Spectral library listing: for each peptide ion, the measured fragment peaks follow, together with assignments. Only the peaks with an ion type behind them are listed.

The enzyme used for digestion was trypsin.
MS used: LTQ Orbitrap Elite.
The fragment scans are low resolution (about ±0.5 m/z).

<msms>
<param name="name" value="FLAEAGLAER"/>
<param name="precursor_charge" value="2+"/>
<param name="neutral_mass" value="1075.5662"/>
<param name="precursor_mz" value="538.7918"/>
<mz_array>233.12 261.01 332.13 375.14 461.16 514.36 529.91 545.36 546.52 616.40 745.50 816.47 817.43</mz_array>
<intensity_array>0.210 0.297 0.213 0.237 0.151 0.075 0.422 0.343 0.090 0.342 0.319 1.000 0.322</intensity_array>
<label>"a(2)" "b(2)" "b(3)" "y(3)" "b(4)" "b(5)-H2O" "prec-H2O^2" "y(5)" "y(5) 13C" "y(6)" "y(7)" "y(8)" "y(8) 13C"</label>
</msms>
Chance of being right: 0.99

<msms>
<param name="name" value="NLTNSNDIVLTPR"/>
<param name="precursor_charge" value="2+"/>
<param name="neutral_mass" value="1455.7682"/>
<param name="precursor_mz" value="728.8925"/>
<mz_array>272.04 329.31 373.21 486.42 585.52 615.58 698.62 720.08 872.53 953.48 971.55 1066.71 1084.62 1128.81 1129.86 1168.61 1185.80 1229.84</mz_array>
<intensity_array>0.324 0.198 0.609 0.443 0.369 0.287 0.119 1.000 0.134 0.116 0.273 0.112 0.661 0.294 0.219 0.235 0.111 0.423</intensity_array>
<label>"y(2)" "b(3)" "y(3)" "y(4)" "y(5)" "y(11)^2" "y(6)" "prec-H2O^2" "b(8)" "b(9)-H2O" "b(9)" "b(10)-H2O" "b(10)" "y(10)" "y(10) 13C" "b(11)-NH3" "b(11)" "y(11)"</label>
</msms>
Chance of being right: 0.99